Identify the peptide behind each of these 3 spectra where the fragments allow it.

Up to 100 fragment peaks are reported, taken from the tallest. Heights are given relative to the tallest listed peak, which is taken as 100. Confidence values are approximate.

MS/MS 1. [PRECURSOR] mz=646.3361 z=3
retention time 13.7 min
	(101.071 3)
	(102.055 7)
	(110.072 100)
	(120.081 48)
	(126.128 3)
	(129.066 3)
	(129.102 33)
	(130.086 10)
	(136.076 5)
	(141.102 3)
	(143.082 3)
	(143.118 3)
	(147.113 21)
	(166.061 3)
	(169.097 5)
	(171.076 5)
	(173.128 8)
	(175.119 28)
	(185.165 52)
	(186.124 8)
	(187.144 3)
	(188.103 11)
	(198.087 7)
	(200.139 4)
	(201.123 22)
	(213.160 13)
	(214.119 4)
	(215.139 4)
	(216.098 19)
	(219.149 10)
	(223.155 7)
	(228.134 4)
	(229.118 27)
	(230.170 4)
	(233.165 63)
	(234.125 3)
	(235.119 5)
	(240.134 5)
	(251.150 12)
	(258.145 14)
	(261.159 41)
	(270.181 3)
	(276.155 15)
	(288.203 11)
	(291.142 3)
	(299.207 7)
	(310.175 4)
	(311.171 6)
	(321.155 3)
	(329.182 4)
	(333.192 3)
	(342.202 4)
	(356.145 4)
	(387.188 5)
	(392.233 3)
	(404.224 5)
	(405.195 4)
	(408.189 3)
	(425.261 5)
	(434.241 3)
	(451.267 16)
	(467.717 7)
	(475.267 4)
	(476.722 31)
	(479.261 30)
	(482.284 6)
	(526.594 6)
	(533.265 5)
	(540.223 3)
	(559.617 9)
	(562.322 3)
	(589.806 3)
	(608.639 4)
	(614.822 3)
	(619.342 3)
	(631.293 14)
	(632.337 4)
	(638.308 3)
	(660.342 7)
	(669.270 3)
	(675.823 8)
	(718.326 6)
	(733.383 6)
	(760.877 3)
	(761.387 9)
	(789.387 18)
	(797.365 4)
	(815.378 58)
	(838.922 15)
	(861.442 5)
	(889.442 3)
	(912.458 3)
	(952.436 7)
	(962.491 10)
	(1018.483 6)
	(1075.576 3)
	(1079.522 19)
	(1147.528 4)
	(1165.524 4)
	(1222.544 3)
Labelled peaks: 175.119 is y(1); 288.203 is y(2); 425.261 is y(3); 562.322 is y(4); 1165.524 is y(9); 675.823 is y(10)^2+; 760.877 is y(12)^2+; 789.387 is y(13)^2+; 526.594 is y(13)^3+; 838.922 is y(14)^2+; 559.617 is y(14)^3+; 912.458 is y(15)^2+; 608.639 is y(15)^3+; 261.159 is b(2); 233.165 is a(2); 214.119 is internal-VGG; 228.134 is internal-GGI; 102.055 is imm(E); 110.072 is imm(H); 120.081 is imm(F)
Match: IFVGGIK(+57.02)EDTEEHHLR
Estimated probability: 0.20
Close rivals: LFVGGIK(+57.02)EDTEEHHLR, probability 0.20; IFVGGIKEDTEEHH(+57.02)LR, probability 0.15; IFVGGIKEDTEEH(+57.02)HLR, probability 0.15; another sequence or form, probability 0.30
Neutral mass: 1935.986 Da

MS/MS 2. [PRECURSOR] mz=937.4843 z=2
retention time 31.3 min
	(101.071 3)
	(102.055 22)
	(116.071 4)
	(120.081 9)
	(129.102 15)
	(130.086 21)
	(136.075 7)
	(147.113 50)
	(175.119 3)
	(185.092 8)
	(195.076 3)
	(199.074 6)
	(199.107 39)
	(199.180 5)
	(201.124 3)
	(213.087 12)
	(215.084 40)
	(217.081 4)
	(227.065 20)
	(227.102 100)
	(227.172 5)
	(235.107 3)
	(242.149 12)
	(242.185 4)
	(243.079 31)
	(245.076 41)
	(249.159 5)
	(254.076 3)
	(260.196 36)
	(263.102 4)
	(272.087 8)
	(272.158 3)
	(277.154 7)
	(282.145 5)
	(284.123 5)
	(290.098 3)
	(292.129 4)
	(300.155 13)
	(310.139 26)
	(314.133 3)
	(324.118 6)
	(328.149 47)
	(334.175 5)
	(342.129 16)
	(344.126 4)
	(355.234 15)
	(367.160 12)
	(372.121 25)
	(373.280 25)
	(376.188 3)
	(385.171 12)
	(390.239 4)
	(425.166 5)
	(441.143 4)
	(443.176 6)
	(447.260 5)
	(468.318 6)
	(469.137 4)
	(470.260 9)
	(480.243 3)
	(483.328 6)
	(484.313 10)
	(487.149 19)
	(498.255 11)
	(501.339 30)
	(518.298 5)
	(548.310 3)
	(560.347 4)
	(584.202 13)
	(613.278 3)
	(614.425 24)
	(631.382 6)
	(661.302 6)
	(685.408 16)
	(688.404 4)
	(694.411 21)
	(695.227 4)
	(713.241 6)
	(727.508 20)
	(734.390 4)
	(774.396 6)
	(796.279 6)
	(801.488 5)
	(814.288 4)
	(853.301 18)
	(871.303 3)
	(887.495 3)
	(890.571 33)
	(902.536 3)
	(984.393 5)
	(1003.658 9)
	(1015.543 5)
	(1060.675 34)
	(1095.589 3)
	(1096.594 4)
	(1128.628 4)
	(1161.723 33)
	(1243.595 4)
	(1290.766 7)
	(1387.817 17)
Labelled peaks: 147.113 is y(1); 260.196 is y(2); 373.280 is y(3); 501.339 is y(4); 614.425 is y(5); 727.508 is y(6); 890.571 is y(7); 1003.658 is y(8); 1060.675 is y(9); 1161.723 is y(10); 1290.766 is y(11); 1387.817 is y(12); 694.411 is y(12)^2+; 243.079 is b(2); 372.121 is b(3); 487.149 is b(4); 584.202 is b(5); 713.241 is b(6); 814.288 is b(7); 984.393 is b(9); 129.102 is y(1)-H2O; 130.086 is y(1)-NH3; 242.185 is y(2)-H2O; 483.328 is y(4)-H2O; 484.313 is y(4)-NH3; 685.408 is y(12)-H2O^2+; 469.137 is b(4)-H2O; 695.227 is b(6)-H2O; 796.279 is b(7)-H2O; 853.301 is b(8)-H2O; 215.084 is a(2); 344.126 is a(3); 185.092 is internal-DP-CO; 199.107 is internal-PE-CO; 213.087 is internal-DP; 217.081 is internal-ED-CO; 227.065 is internal-ED-H2O; 227.102 is internal-PE; 242.149 is internal-LQ; 245.076 is internal-ED; 249.159 is internal-LY-CO; 272.158 is internal-TGL; 277.154 is internal-LY; 310.139 is internal-PET-H2O; 324.118 is internal-EDP-H2O; 328.149 is internal-PET; 334.175 is internal-GLY; 342.129 is internal-EDP; 355.234 is internal-LLQ; 385.171 is internal-PETG; 390.239 is internal-LYL; 443.176 is internal-DPET; 447.260 is internal-GLYL; 468.318 is internal-LLQI; 498.255 is internal-PETGL; 518.298 is internal-YLLQ; 101.071 is imm(Q); 102.055 is imm(E); 136.075 is imm(Y)
Match: C(+39.99)VEDPETGLYLLQIIK
Estimated probability: 0.75
Close rivals: another sequence or form, probability 0.25
Neutral mass: 1872.954 Da

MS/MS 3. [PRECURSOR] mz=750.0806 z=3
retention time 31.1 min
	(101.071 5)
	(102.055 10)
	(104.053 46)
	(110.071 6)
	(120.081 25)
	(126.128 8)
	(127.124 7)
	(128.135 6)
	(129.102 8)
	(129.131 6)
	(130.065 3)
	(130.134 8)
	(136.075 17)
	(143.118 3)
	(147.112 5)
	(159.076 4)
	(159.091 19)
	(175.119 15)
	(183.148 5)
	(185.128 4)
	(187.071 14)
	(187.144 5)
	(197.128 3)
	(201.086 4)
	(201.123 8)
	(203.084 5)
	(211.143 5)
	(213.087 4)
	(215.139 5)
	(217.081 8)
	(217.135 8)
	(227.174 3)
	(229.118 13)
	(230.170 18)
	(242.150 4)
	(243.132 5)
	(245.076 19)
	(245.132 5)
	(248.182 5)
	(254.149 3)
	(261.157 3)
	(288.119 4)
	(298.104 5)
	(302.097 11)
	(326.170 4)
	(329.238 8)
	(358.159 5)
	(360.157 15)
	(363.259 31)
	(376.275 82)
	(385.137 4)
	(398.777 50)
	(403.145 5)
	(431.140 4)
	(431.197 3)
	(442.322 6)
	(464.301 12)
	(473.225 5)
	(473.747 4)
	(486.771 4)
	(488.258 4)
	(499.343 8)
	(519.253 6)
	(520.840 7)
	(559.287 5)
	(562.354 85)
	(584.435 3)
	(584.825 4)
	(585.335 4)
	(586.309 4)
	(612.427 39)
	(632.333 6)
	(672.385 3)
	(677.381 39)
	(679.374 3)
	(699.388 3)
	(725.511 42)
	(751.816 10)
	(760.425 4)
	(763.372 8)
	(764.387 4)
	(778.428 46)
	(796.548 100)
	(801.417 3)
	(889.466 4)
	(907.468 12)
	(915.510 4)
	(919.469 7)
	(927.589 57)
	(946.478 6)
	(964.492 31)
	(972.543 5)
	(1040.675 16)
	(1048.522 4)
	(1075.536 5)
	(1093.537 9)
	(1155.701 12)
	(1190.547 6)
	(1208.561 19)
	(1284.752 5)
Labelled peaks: 175.119 is y(1); 519.253 is b(9)-H2O^2+; 801.417 is b(14)-H2O^2+; 102.055 is imm(E); 110.071 is imm(H); 136.075 is imm(Y)
Match: AHKPYTEDLTAHVRRNALR
Estimated probability: 0.20
Close rivals: TEQVTKNIQELLRAAQEFK as its M+2 isotope, probability 0.10; another sequence or form, probability 0.70
More than one sequence is compatible with the scan.
Neutral mass: 2247.220 Da

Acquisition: The biological source of the sample is Homo sapiens. Proteolytic enzyme: trypsin. Fragmentation: HCD; instrument: Q Exactive.